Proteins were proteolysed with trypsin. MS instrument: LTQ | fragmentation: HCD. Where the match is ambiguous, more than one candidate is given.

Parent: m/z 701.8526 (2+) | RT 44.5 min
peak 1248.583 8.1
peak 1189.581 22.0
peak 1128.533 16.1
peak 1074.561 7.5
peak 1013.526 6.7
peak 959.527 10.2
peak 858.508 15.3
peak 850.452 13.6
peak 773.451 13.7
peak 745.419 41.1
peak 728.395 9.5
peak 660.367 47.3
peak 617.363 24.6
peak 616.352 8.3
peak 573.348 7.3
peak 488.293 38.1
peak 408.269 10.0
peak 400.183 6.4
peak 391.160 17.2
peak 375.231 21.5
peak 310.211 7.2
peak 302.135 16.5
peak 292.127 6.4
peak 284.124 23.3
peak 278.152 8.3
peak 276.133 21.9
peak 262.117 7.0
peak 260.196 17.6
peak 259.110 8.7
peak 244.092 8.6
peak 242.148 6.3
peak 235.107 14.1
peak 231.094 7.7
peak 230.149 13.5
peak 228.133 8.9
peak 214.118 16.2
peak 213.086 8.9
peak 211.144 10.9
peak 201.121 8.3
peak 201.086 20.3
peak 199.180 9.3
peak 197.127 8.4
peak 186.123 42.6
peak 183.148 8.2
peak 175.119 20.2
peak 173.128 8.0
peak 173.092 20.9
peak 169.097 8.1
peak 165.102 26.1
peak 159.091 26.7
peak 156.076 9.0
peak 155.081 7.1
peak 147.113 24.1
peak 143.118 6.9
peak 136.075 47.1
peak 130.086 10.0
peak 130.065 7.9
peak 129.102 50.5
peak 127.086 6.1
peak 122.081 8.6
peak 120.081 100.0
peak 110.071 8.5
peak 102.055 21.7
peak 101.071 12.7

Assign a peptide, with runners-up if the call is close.
#1 NVDDWLPITSSR (0.99)

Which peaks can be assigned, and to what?
159.091 is immonium W; 175.119 is y1+; 186.123 is a2+; 214.118 is b2+; 660.367 is y6+; 773.451 is y7+; 959.527 is y8+; 1074.561 is y9+; 1189.581 is y10+

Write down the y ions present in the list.
y1, y6, y7, y8, y9 and y10.

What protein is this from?
Lysine histidine transporter 2 (LHT2, Q9LRB5), residues 18 to 29; number of other genes with the same peptide: 5.